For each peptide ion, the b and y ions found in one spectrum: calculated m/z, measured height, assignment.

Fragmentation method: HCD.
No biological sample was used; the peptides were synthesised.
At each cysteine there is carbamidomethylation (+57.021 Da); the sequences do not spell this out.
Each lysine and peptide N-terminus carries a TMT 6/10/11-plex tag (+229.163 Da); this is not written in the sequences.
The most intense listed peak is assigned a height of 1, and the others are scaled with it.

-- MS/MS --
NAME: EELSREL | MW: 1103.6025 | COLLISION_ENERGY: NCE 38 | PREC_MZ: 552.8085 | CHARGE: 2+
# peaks
(132.102,0.260) y1
(261.145,0.060) y2
(359.213,0.390) b1
(417.246,0.060) y3
(422.740,0.800) b5 2+
(487.261,0.470) b6 2+
(488.255,1.000) b2
(504.278,0.200) y4
(601.339,0.760) b3
(617.362,0.300) y5
(688.371,0.400) b4
(746.404,0.280) y6

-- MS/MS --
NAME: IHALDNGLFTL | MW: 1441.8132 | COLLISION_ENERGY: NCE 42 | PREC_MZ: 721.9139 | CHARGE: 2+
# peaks
(132.102,0.050) y1
(233.150,0.170) y2
(343.254,0.270) b1
(390.234,0.460) b5 2+
(447.256,0.360) b6 2+
(475.766,1.000) b7 2+
(480.313,0.550) b2
(551.350,0.530) b3
(664.434,0.170) b4
(779.461,0.190) b5
(893.504,0.090) b6
(950.526,0.210) b7
(1063.610,0.040) b8

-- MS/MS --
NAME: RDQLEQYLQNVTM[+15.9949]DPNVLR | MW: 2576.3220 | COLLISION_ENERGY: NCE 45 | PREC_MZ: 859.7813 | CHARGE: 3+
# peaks
(175.119,0.190) y1
(251.153,0.060) b2 2+
(288.203,0.040) y2
(315.182,0.050) b3 2+
(371.724,0.020) b4 2+
(386.271,0.040) b1
(387.271,0.030) y3
(436.245,0.230) b5 2+
(500.275,0.330) b6 2+
(501.298,0.090) b2
(581.806,0.130) b7 2+
(598.367,1.000) y5
(629.357,0.040) b3
(638.348,0.050) b8 2+
(702.378,0.030) b9 2+
(713.394,0.030) y6
(742.441,0.030) b4
(759.399,0.030) b10 2+
(871.484,0.170) b5
(999.542,0.130) b6
(1145.570,0.030) b17 2+
(1162.605,0.050) b7
(1275.689,0.020) b8

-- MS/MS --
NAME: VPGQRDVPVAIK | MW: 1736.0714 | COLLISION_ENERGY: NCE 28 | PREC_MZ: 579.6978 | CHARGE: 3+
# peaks
(329.239,0.652) b1
(376.276,0.174) y1
(378.763,0.130) y5 2+
(384.240,0.087) b5 2+
(441.753,0.435) b6 2+
(489.360,0.087) y2
(491.288,0.174) b7 2+
(560.397,0.174) y3
(589.348,0.043) b9 2+
(624.867,0.087) b10 2+
(681.409,0.043) b11 2+
(704.927,1.000) y11 2+
(756.518,0.174) y5
(855.586,0.087) y6